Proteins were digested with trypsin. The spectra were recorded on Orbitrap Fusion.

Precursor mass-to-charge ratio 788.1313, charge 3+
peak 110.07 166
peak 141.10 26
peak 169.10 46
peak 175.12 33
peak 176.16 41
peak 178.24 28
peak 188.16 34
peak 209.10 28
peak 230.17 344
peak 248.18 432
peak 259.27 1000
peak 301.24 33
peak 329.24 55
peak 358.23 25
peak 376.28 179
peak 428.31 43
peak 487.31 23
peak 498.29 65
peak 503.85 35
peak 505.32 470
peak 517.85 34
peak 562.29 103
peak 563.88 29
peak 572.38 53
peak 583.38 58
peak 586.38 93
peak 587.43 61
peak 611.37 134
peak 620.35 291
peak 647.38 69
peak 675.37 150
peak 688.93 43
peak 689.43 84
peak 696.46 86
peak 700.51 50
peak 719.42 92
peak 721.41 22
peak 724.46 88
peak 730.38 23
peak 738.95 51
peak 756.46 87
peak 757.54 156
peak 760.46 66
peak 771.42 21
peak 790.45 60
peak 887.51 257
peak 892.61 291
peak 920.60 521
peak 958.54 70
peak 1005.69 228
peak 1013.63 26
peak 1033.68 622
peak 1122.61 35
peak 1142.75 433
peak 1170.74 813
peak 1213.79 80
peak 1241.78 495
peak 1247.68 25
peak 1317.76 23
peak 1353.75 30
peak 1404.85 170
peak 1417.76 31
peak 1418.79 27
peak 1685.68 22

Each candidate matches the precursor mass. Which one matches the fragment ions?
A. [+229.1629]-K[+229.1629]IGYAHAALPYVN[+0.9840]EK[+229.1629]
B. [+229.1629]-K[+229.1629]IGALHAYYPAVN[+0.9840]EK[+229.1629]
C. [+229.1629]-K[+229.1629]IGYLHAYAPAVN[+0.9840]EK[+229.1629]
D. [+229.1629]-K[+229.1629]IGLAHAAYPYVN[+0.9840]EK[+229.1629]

Option C.

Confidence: secure
Fragment ions:
m/z 376.28: y1
m/z 505.32: y2
m/z 620.35: y3
m/z 719.42: y4
m/z 790.45: y5
m/z 887.51: y6
m/z 958.54: y7
m/z 587.43: b1
m/z 700.51: b2
m/z 757.54: b3
m/z 920.60: b4
m/z 1033.68: b5
m/z 1170.74: b6
m/z 1241.78: b7
m/z 1404.85: b8
m/z 487.31: y2-H2O
m/z 892.61: a4
m/z 1005.69: a5
m/z 1142.75: a6
m/z 1213.79: a7
m/z 141.10: internal-AP-CO
m/z 169.10: internal-AP
m/z 209.10: internal-HA
m/z 110.07: Imm-H
m/z 230.17: whole tag